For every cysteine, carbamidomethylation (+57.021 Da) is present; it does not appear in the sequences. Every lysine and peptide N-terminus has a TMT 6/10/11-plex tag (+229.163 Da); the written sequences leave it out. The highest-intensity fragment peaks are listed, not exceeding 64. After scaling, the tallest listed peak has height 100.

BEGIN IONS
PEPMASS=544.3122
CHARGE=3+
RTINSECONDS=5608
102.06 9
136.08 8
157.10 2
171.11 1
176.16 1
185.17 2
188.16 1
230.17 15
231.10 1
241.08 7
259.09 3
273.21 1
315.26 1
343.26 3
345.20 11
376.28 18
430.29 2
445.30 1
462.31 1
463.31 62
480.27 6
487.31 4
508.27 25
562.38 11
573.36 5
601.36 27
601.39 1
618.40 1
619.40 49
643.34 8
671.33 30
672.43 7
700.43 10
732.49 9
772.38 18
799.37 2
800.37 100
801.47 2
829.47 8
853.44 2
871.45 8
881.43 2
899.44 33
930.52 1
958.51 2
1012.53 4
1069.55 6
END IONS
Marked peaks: b4 at 800.37; y2 at 463.31; y4 at 619.40; b5 at 899.44; b3 at 671.33; b2 at 508.27; y1 at 376.28; a4 at 772.38; whole tag at 230.17; y3 at 562.38; b1 at 345.20; y5 at 732.49; imm E at 102.06; a3 at 643.34; a5 at 871.45; imm Y at 136.08; b7 at 1069.55; a2 at 480.27; b6 at 1012.53; b5-H2O at 881.43; internal-GV at 157.10; y4-H2O at 601.39; internal-LG at 171.11; y2-H2O at 445.30
ID: DYYEVLGVSK
Match confidence: high, 99%
PTMs: only the fixed ones
Molecular formula: C70[13C]8H121N13[15N]2O22
Mass error: +7.8 ppm
Bond coverage: 9 of 9
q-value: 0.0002

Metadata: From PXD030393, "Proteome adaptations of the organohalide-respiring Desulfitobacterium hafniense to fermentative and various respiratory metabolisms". The sample was sourced from Desulfitobacterium hafniense DCB-2. Recorded for this sample: strain: DCB-2; material: cells; extract: OFF-Gel peptide fraction; fraction: 01. The protease here was trypsin. How were the spectra acquired? On Orbitrap Fusion Lumos, using HCD.